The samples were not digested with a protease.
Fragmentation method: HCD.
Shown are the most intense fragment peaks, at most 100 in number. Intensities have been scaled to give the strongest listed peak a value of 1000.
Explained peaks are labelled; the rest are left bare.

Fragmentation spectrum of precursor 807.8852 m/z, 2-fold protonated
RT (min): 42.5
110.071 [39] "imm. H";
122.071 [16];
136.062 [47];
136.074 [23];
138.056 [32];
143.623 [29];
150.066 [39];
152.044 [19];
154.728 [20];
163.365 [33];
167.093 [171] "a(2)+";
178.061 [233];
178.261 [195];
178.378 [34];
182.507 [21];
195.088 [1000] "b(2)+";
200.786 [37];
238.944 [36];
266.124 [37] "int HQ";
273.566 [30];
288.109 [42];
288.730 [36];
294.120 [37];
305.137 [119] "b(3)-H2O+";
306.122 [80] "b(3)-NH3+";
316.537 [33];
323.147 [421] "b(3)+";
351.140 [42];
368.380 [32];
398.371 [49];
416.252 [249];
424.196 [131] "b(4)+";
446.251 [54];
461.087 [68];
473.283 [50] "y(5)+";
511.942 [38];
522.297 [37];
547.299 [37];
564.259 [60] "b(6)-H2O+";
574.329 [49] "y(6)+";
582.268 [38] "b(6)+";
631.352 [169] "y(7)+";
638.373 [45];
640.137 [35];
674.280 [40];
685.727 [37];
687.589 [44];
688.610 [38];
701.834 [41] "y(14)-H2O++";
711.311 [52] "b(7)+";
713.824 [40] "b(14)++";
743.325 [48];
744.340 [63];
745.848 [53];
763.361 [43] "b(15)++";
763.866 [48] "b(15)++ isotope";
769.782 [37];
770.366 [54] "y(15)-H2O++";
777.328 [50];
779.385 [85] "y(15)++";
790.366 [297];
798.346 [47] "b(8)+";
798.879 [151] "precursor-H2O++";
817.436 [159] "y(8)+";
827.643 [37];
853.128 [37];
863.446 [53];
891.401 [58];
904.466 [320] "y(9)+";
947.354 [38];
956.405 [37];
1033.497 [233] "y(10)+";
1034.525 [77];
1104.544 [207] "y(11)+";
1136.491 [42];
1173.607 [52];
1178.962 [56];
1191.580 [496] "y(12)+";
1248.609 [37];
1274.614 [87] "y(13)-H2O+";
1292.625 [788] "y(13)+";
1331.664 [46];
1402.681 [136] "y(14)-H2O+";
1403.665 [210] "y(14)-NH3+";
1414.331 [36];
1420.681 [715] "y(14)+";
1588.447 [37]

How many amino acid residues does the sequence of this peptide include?
Residues: 16.

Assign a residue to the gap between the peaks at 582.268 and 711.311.
The observed gap, 129.043, agrees with the residue mass of glutamate (E), 129.043.

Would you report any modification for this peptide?
No, none to report.

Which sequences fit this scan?
GHQTSAESWGTGRAVA (0.99)

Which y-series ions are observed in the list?
y5, y6, y7, y8, y9, y10, y11, y12, y13, y14 and y15.

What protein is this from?
Large ribosomal subunit protein uL4 (RPL4, P36578), residues 59 to 74.

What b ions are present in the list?
b2, b3, b4, b6, b7, b8, b14 and b15.